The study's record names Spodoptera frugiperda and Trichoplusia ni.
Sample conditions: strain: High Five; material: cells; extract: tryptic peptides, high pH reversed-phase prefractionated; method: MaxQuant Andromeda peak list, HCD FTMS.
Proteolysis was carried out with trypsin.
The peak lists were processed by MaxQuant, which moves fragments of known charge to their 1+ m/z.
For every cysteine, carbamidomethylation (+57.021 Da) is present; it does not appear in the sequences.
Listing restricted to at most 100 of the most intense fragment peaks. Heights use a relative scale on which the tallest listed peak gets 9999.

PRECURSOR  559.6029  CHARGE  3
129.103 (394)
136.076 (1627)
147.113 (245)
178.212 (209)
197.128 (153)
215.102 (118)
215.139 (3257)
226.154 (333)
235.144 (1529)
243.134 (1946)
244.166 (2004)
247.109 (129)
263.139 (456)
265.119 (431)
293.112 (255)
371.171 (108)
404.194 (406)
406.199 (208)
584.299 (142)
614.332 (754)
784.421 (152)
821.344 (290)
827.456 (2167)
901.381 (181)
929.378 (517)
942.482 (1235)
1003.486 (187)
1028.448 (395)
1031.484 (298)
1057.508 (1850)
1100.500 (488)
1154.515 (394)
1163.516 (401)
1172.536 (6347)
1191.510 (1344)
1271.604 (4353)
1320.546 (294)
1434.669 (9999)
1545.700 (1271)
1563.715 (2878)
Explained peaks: 147.113: y1 | 244.166: y2 | 404.194: y3 | 614.332: y5 | 827.456: y7 | 942.482: y8 | 1057.508: y9 | 1172.536: y10 | 1271.604: y11 | 1434.669: y12 | 1563.715: y13 | 243.134: b2 | 406.199: b3 | 129.103: y1-H2O | 226.154: y2-H2O | 1154.515: y10-H2O | 1545.700: y13-H2O | 215.139: a2 | 215.102: internal-VD | 235.144: internal-YV-CO | 263.139: internal-YV | 265.119: internal-EY-CO | 293.112: internal-EY | 136.076: Imm-Y
Call: LEYVDDDGRPLCPK (confidence 99%)
Chemical formula: C72H113N19O25S
Theoretical neutral mass: 1675.7876 Da
Mass error: -0.4 ppm
Intensity explained: 89%
Bond coverage: 11 of 13
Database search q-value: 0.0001